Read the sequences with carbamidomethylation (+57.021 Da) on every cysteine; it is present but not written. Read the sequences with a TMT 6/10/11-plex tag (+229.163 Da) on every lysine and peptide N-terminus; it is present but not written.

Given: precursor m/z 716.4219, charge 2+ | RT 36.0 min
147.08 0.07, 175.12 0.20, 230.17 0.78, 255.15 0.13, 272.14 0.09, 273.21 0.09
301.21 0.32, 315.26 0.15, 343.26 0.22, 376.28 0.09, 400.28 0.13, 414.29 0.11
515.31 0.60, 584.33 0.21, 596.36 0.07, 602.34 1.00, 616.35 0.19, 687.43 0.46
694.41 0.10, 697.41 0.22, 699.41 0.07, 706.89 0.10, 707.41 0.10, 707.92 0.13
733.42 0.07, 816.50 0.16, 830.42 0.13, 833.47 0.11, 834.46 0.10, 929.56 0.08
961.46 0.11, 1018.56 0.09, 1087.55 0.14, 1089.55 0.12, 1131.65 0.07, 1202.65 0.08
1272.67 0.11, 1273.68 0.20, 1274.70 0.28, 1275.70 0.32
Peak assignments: 230.17: tag ion | 301.21: b1 | 175.12: y1 | 616.35: b4 | 816.50: y7 | 707.92: precursor-NH3 2+ | 414.29: b2 | 707.41: precursor-H2O 2+ | 273.21: a1 | 1018.56: y9 | 272.14: y2-NH3 | 929.56: b7 | 1131.65: y10
First choice: AISDTLVTINR [99%]
PTMs: only the fixed ones
Precursor mass error: -0.2 ppm
Bonds covered: 5 of 10
Neutral mass: 1430.829 Da
Order not shown by the fragments: S3-D4, T5-V7, T8-N10

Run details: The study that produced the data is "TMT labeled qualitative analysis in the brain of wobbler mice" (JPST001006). The sample was obtained from Mus musculus. Recorded for this sample: material: brain; tmt mix: wobbler and wild type; fraction: 12. Protein cleavage by trypsin. Spectra from Q Exactive.